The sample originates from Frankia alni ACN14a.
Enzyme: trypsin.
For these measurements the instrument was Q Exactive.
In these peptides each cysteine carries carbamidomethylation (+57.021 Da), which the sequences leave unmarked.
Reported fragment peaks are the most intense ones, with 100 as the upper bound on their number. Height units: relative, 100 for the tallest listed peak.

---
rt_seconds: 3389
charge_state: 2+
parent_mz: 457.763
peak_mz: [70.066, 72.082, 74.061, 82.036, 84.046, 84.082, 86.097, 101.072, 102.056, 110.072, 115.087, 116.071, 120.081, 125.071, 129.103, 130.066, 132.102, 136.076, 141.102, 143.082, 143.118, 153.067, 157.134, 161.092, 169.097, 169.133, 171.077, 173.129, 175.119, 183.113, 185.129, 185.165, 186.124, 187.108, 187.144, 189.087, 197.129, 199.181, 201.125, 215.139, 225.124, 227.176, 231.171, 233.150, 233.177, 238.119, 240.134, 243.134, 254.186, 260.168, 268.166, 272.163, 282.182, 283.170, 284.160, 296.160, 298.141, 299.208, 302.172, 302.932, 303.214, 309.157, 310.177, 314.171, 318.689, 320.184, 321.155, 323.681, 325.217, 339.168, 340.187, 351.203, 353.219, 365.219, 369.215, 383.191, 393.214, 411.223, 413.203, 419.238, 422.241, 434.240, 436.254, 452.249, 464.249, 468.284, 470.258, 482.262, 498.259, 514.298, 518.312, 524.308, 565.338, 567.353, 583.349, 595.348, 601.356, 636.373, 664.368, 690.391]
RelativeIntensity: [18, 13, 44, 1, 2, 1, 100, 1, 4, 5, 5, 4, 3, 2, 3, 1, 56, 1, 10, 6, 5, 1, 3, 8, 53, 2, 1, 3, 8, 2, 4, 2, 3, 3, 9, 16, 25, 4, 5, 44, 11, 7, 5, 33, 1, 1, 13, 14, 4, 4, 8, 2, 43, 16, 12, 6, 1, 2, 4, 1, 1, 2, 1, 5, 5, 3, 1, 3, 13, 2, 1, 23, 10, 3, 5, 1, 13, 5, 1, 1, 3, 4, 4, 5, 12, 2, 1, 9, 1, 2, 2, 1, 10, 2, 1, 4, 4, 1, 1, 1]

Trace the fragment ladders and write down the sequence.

Charge 2+ and m/z 457.763 put the neutral mass of the precursor at 913.511 Da.

y fragments, read from the C-terminus, starting with one water and one proton (19.018):
y1 132.102: +113.084 = L/I
y2 233.150: +101.048 = T
y3 320.184: +87.034 = S
y 601.356: +281.172 = a gap, left open
MH+ - last y ion: 313.16 = a gap, left open

b series, N-terminal end first, starting from the mass of a proton (1.007):
b2 243.134: +242.127 = a gap that may be E + L/I, or K + N (this step gives no order)
b3 314.171: +71.037 = A
b4 411.223: +97.052 = P
b5 482.262: +71.039 = A
b6 595.348: +113.086 = L/I
Going from the last b ion to the whole peptide (MH+ minus water): 301.16 = a gap, left open

That gives [gap 242.127]APALSTL; these steps do not settle the rest. L = Leu or Ile.

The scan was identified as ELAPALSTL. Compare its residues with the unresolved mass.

242.127 Da is EL, whose residues add up to 242.127.
The peptide's calculated mass is 913.512 Da.

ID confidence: confident, 99%
Identified fragments: 70.066 (immonium P), 74.061 (immonium T), 84.046 (immonium E-H2O), 86.097 (immonium L/I), 102.056 (a1), 132.102 (y1), 141.102 (internal AP-CO), 157.134 (internal LA-CO), 161.092 (internal ST-CO), 169.097 (internal AP), 171.077 (internal ST-H2O), 173.129 (internal LS-CO), 183.113 (internal LS-H2O), 185.129 (internal LA), 189.087 (internal ST), 201.125 (internal LS), 215.139 (a2), 225.124 (b2-H2O), 233.150 (y2), 240.134 (internal APA), 243.134 (b2), 272.163 (internal ALS), 282.182 (internal LAP), 296.160 (b3-H2O), 302.172 (y3-H2O), 314.171 (b3), 320.184 (y3), 353.219 (internal LAPA), 369.215 (internal PALS), 393.214 (b4-H2O), 411.223 (b4), 464.249 (b5-H2O), 470.258 (internal PALST), 482.262 (b5), 567.353 (a6), 583.349 (y6-H2O), 595.348 (b6), 601.356 (y6), 664.368 (b7-H2O)